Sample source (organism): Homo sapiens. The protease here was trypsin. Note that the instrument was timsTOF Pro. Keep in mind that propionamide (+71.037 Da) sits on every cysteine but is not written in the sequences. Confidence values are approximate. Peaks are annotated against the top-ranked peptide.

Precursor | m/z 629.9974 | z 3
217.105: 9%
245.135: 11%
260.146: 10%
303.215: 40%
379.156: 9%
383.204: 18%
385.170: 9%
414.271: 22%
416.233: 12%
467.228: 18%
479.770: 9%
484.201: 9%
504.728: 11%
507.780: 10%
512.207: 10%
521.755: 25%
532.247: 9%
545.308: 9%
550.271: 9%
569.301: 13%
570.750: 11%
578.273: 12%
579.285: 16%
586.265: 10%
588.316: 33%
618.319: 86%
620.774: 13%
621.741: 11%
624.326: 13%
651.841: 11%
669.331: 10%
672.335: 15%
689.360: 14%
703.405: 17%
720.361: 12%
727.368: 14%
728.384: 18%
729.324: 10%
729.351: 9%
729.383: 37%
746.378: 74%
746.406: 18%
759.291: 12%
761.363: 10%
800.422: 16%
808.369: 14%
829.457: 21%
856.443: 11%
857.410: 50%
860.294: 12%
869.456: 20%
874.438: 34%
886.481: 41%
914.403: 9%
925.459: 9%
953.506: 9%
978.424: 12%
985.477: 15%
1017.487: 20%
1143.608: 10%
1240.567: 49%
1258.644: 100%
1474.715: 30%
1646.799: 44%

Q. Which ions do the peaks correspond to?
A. 303.215: y_2, 618.319: y_5, 689.360: y_6, 746.378: y_7, 874.438: y_8, 1474.715: y_13, 1646.799: y_15, 414.271: b_4, 588.316: b_5, 829.457: b_7, 886.481: b_8, 507.780: b_9++, 672.335: y_6-NH3, 729.351: y_7-NH3, 856.443: y_8-H2O, 857.410: y_8-NH3, 985.477: y_9-NH3, 521.755: y_10-NH3++, 869.456: b_8-NH3, 727.368: b_14-NH3++, 624.326: p-NH3+++

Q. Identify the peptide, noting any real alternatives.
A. KLTACLQGQQGAEADKR
Conf.: near certain

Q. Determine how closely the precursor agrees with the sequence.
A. Theoretical m/z 629.9950; mass error +3.8 ppm.

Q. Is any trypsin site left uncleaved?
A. 2, located after K1 and K16.

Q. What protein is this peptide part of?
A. Rho GTPase-activating protein 44 (ARHGAP44, Q17R89), residues 49 to 65.

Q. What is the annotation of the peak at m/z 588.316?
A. Assignment for m/z 588.316: b_5, i.e. the first 5 residues (KLTAC), charge 1+.